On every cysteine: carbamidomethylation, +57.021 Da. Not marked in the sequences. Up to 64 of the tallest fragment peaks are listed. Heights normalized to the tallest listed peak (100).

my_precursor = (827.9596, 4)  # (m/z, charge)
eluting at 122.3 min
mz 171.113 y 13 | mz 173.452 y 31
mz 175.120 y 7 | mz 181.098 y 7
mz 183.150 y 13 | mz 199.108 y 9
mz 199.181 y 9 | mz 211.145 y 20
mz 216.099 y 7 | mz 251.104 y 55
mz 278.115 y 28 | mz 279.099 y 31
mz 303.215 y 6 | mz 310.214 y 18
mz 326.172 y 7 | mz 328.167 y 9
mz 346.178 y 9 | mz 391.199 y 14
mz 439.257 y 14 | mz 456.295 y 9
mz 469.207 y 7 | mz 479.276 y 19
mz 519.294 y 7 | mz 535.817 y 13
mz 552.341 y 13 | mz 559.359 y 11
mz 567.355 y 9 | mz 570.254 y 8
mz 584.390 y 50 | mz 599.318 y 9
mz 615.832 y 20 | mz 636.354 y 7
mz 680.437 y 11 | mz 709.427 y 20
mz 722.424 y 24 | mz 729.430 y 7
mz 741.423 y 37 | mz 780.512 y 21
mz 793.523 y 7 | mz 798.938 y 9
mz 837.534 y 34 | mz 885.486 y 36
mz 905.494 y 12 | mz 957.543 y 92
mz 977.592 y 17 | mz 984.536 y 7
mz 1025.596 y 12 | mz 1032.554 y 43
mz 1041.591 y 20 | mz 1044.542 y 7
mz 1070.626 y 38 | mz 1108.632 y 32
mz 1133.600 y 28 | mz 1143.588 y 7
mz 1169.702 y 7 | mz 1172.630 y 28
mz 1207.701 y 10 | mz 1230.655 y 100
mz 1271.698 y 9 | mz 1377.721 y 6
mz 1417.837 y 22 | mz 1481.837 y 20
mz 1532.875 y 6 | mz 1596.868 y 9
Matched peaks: 303.215 is y2, 584.390 is y5, 780.512 is y7, 837.534 is y8, 1041.591 is y10, 1172.630 is y11, 1271.698 is y12, 636.354 is y12^2, 1481.837 is y14, 741.423 is y14^2, 1596.868 is y15, 798.938 is y15^2, 905.494 is y18^2, 984.536 is y20^2, 278.115 is b2, 391.199 is b3, 519.294 is b4, 729.430 is b6, 957.543 is b8, 479.276 is b8^2, 1070.626 is b9, 535.817 is b9^2, 1169.702 is b10, 977.592 is y10-CH4SO, 1108.632 is y11-CH4SO, 1207.701 is y12-CH4SO, 1417.837 is y14-CH4SO, 709.427 is y14-CH4SO^2, 1532.875 is y15-CH4SO, 599.318 is b5-NH3, 171.113 is VA internal, 183.150 is PL-CO internal, 211.145 is PL internal, 216.099 is GTG internal, 310.214 is PLV internal, 326.172 is DPL internal, 439.257 is PLVE internal, 552.341 is PLVEI internal
Top candidate: YNLKPLVEIVATGTGGVDPLVMGM(ox)GPVPAIRK
Certainty: favoured
Could also be: YNLKPLVEIVATGTGGVDPLVM(ox)GMGPVPAIRK, outside chance
Protein match: Acetyl-CoA C-acetyltransferase (atoB, D5RE94)
Location: 268-299
Measured neutral mass: 3307.809 Da
Likely co-fragmented peptide: DYFPTFYYSLALR, 2+, precursor 828.41. Ions: 175.120 is y1, 279.099 is b2, 559.359 is y5, 722.424 is y6, 885.486 is y7, 1032.554 is y8, 1133.600 is y9, 1230.655 is y10, 1377.721 is y11

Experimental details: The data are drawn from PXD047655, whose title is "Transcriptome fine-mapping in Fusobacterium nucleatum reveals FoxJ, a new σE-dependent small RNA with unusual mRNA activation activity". Material from Fusobacterium nucleatum subsp. nucleatum ATCC 23726 was analysed. The sample: strain: ATCC 23726; material: cells; genome: NZ_CP028109.1. Proteins were cut into peptides with trypsin. Recorded with HCD fragmentation (instrument: Orbitrap Fusion).